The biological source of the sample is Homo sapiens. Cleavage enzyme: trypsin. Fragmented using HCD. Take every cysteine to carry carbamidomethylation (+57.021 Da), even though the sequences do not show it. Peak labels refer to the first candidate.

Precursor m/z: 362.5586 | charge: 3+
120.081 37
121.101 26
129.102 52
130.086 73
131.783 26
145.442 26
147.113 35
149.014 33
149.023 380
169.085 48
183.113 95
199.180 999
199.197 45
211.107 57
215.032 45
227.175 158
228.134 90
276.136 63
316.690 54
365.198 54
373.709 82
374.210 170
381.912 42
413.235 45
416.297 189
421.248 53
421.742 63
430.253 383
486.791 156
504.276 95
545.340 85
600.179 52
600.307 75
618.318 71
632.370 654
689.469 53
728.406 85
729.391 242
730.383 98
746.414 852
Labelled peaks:
- 129.102: y1-H2O
- 130.086: y1-NH3
- 147.113: y1
- 199.180: a2
- 227.175: b2
- 228.134: int LN
- 316.690: y5++
- 365.198: y6-NH3++
- 373.709: y6++
- 416.297: y3
- 421.248: y7-H2O++
- 421.742: y7-NH3++
- 430.253: y7++
- 486.791: y8++
- 545.340: y4
- 632.370: y5
- 728.406: y6-H2O
- 729.391: y6-NH3
- 746.414: y6
Call: ILLNSERLK, secure
Modified residues: none; Theoretical neutral mass: 1084.6604 Da; Mass error: -6.0 ppm; Cleavages seen: 7 of 8; Measured neutral mass: 1084.654 Da